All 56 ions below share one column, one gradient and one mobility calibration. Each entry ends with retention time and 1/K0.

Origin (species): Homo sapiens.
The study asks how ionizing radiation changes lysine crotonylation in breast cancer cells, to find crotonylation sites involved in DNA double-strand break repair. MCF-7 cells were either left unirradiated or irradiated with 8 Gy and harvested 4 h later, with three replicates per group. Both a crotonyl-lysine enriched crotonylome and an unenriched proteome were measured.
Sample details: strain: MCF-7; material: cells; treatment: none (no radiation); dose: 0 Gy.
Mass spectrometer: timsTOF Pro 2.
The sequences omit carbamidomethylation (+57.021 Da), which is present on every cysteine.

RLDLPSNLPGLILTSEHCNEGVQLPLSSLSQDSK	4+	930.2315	78.1	0.926
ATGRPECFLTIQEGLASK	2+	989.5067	40.4	1.196
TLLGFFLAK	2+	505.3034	71.6	0.866
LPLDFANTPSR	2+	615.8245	37.8	0.925
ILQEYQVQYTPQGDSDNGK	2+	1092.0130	30.5	1.212
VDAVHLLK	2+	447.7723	18.1	0.841
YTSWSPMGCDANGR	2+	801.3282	25.5	1.018
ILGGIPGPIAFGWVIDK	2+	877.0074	83.5	1.120
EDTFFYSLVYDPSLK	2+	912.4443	77.6	1.157
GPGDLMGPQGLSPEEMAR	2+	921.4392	47.8	1.132
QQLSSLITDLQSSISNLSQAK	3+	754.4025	83.0	1.021
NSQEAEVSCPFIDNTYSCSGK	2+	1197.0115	36.9	1.238
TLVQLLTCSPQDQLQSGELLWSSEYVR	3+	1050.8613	82.4	1.077
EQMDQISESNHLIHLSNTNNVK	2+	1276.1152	30.2	1.329
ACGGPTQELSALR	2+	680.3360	27.1	0.964
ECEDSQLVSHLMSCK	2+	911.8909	35.2	1.177
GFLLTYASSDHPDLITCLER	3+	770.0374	67.7	0.924
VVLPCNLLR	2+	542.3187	45.9	0.868
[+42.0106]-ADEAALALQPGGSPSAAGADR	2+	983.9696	47.9	1.191
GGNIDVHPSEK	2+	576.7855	4.4	0.901
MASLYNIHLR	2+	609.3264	32.3	0.961
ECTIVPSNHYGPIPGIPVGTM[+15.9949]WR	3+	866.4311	60.6	0.975
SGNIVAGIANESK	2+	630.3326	21.2	0.934
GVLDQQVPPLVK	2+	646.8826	44.1	0.960
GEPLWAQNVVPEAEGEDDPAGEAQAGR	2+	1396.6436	53.7	1.338
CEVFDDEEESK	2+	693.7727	12.9	0.981
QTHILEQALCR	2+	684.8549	19.6	1.001
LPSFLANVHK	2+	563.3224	30.5	0.925
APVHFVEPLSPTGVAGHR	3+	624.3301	30.0	0.941
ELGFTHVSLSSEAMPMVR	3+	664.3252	55.8	0.867
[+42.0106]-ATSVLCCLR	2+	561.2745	53.4	0.907
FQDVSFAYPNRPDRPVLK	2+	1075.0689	34.6	1.244
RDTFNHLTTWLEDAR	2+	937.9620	44.1	1.171
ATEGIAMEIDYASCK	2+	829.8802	41.4	1.082
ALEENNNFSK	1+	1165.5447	7.2	1.111
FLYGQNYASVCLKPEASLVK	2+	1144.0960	51.5	1.296
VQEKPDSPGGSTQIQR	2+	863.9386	6.2	1.068
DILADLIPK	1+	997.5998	70.4	1.235
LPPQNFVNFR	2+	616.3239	40.4	0.918
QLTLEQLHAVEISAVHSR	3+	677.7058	42.1	0.954
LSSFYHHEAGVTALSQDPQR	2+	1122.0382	21.6	1.238
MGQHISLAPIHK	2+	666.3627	12.8	0.992
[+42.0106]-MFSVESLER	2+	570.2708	66.7	0.905
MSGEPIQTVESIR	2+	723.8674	35.3	0.997
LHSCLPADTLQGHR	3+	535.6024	11.2	0.830
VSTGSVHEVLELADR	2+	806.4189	38.5	1.106
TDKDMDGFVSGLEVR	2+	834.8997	41.7	1.076
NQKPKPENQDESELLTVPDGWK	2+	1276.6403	36.7	1.275
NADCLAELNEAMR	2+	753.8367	38.8	1.026
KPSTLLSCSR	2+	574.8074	6.3	0.894
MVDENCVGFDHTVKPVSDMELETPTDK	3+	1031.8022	43.9	1.057
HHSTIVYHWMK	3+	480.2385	8.5	0.804
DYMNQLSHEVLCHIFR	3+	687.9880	73.1	0.918
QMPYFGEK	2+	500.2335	22.0	0.864
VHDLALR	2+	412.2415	7.1	0.796
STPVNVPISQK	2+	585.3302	18.2	0.913